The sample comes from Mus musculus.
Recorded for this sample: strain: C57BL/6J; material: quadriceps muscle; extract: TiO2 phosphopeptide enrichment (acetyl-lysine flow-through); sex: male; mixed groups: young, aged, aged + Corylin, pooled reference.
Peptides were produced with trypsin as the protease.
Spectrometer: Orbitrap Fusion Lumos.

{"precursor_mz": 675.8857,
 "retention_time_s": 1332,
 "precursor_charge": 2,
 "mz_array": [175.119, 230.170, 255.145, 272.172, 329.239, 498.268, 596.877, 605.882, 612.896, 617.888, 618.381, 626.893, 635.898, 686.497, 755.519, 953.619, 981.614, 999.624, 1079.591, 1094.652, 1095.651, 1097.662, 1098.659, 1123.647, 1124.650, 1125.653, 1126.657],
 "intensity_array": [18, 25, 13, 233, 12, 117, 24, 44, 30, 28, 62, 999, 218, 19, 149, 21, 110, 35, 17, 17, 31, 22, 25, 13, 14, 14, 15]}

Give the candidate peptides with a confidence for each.
(+229.16)-VK(+229.16)S(+79.97)PEPR
Match confidence: 0.90

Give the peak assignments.
y1	175.12
tag ion	230.17
y2-NH3	255.15
y2	272.17
b1	329.24
y4	498.27
precursor-H3PO4^2	626.89
b2	686.50
b3-H3PO4	755.52
b5-H3PO4	981.61
b5	1079.59

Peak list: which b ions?
b1, b2 and b5.

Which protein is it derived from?
Titin (Ttn, A2ASS6), residues 34455 to 34461.